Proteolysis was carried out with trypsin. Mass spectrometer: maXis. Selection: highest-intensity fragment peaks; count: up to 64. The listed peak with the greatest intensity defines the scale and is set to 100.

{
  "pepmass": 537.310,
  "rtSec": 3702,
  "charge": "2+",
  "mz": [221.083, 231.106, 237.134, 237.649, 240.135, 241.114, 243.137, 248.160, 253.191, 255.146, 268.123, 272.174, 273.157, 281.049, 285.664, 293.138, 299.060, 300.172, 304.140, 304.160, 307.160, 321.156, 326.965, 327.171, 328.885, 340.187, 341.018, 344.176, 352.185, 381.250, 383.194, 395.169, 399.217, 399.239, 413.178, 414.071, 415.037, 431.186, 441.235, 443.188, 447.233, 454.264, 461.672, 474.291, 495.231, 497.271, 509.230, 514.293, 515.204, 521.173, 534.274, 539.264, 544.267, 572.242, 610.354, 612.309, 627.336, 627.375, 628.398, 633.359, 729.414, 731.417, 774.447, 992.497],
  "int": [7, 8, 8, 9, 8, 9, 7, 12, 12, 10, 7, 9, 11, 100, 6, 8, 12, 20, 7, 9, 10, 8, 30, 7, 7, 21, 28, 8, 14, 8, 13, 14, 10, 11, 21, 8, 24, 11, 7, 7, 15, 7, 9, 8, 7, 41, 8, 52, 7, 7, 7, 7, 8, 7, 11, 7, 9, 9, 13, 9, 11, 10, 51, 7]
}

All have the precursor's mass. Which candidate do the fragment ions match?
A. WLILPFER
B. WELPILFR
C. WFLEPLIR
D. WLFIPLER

D (WLFIPLER). Matched fragment ions of the b and y series: 3 for A, 0 for B, 2 for C and 6 for D.

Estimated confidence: 95%
Fragment ions: a2 = 272.17; b2 = 300.17; y2 = 304.16; int. PLE = 340.19; y3-H2O = 399.24; b3 = 447.23; y4-NH3 = 497.27; y4 = 514.29; y5-NH3 = 610.35; y5 = 627.38; y6 = 774.45